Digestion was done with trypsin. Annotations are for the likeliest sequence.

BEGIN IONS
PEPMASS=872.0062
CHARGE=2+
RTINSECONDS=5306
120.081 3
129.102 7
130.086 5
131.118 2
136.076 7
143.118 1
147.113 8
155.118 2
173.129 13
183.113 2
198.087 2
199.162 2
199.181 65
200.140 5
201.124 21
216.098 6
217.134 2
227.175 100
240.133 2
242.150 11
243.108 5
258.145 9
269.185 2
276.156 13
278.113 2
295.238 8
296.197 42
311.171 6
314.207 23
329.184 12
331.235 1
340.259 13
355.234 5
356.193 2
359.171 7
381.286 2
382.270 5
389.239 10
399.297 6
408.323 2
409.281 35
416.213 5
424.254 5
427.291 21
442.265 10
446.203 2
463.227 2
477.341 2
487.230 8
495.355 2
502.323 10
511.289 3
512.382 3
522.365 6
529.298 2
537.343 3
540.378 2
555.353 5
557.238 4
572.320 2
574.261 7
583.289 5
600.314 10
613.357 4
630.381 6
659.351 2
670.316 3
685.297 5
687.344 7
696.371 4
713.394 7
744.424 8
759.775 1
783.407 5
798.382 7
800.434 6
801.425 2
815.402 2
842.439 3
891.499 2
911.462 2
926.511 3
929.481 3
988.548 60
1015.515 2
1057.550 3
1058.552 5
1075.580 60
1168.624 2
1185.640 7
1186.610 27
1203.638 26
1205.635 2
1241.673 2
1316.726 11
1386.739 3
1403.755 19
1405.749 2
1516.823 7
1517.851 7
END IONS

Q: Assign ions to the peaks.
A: 147.113 [y1], 276.156 [y2], 389.239 [y3], 502.323 [y4], 630.381 [y5], 744.424 [y6], 891.499 [y7], 988.548 [y8], 1075.580 [y9], 1203.638 [y10], 1316.726 [y11], 1403.755 [y12], 1516.823 [y13], 227.175 [b2], 340.259 [b3], 427.291 [b4], 540.378 [b5], 129.102 [y1-H2O], 130.086 [y1-NH3], 258.145 [y2-H2O], 613.357 [y5-NH3], 1058.552 [y9-NH3], 1186.610 [y10-NH3], 1386.739 [y12-NH3], 409.281 [b4-H2O], 522.365 [b5-H2O], 199.181 [a2], 399.297 [a4], 512.382 [a5], 173.129 [int. LS-CO], 183.113 [int. LS-H2O], 198.087 [int. QS-H2O], 201.124 [int. LS], 216.098 [int. QS], 242.150 [int. LQ], 243.108 [int. NQ], 296.197 [int. LLS-H2O], 311.171 [int. SLQ-H2O], 314.207 [int. LLS], 329.184 [int. SLQ], 355.234 [int. QLI], 356.193 [int. NQL], 359.171 [int. PFN], 416.213 [int. SLQS], 442.265 [int. LSLQ], 446.203 [int. SPFN], 487.230 [int. PFNQ], 600.314 [int. PFNQL], 713.394 [int. PFNQLI], 120.081 [imm. F]

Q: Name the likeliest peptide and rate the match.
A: {"ILLSLQSPFNQLIEK": "99%"}

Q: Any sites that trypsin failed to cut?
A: No missed cleavages.

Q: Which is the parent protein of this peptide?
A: Urease accessory protein UreF (ureF, Q09065, Helicobacter pylori), residues 207 to 221.

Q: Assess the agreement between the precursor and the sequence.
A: The mass error is 0.0 ppm, as the calculated m/z is 872.0062.